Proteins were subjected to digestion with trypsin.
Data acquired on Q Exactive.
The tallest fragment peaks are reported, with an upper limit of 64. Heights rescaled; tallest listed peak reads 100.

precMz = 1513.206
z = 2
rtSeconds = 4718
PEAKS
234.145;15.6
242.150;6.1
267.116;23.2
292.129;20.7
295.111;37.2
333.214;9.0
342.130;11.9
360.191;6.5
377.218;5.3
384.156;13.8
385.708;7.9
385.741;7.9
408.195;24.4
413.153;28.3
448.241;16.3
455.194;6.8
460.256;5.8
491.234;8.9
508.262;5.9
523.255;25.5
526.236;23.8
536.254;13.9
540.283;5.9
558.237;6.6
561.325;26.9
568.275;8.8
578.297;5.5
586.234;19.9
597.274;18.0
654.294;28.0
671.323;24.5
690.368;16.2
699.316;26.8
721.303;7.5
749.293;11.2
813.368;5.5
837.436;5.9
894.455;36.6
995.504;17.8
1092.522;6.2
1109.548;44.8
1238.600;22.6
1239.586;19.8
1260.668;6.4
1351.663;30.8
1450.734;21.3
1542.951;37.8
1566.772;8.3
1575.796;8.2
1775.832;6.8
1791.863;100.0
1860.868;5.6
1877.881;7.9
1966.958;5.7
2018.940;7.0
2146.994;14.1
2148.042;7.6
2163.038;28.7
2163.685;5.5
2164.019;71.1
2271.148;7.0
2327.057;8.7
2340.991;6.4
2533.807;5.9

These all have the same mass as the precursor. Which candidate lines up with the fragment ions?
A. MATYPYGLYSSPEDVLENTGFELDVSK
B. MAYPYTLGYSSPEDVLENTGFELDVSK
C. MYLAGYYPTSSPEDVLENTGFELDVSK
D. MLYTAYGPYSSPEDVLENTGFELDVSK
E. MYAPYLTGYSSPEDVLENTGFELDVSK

C, MYLAGYYPTSSPEDVLENTGFELDVSK. Per candidate, the matched b and y ions number 13 for A, 13 for B, 18 for C, 14 for D and 14 for E.

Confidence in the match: 0.99
Fragment annotation:
234.145: y2
242.150: int(LAG)
267.116: a2
292.129: int(AGY)
295.111: b2
333.214: y3
342.130: int(PED)
384.156: int(GYY)
408.195: b3
448.241: y4
455.194: int(AGYY)
508.262: a5
536.254: b5
561.325: y5
671.323: a6
690.368: y6
699.316: b6
837.436: y7
894.455: y8
995.504: y9
1092.522: y10-NH3
1109.548: y10
1238.600: y11
1351.663: y12
1450.734: y13
1791.863: y16
1860.868: y17-H2O
2146.994: y20-NH3
2164.019: y20